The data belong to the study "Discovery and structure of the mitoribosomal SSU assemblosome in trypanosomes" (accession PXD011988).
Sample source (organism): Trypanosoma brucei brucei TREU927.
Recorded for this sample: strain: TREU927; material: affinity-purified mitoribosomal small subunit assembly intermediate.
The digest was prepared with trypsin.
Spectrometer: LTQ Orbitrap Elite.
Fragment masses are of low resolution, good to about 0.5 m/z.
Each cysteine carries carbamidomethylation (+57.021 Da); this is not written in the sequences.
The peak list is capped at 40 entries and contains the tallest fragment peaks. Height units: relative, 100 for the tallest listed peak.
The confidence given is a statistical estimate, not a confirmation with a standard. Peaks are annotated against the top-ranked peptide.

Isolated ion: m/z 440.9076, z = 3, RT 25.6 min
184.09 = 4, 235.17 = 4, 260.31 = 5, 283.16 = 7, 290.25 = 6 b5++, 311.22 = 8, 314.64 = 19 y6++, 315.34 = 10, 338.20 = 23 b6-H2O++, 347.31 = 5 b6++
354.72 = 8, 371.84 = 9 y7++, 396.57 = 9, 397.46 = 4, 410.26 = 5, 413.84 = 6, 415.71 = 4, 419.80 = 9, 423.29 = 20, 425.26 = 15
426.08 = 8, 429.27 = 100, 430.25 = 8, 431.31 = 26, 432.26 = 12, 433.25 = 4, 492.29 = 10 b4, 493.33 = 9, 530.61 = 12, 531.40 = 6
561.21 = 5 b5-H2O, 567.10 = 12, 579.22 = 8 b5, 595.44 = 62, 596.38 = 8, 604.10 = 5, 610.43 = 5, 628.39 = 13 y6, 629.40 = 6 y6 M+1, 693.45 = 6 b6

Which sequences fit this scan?
RMGFSNPTLGIK
Certainty: 0.99
Also possible: none found

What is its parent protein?
Mitochondrial ribosomal protein S18 (Tb10.6k15.3900, Q38AS2), residues 307 to 318.

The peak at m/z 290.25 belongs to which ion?
The peak at m/z 290.25 is the ion b5++, which here means the first 5 residues (RMGFS), charge 2+.

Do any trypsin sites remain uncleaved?
1 missed: after R1.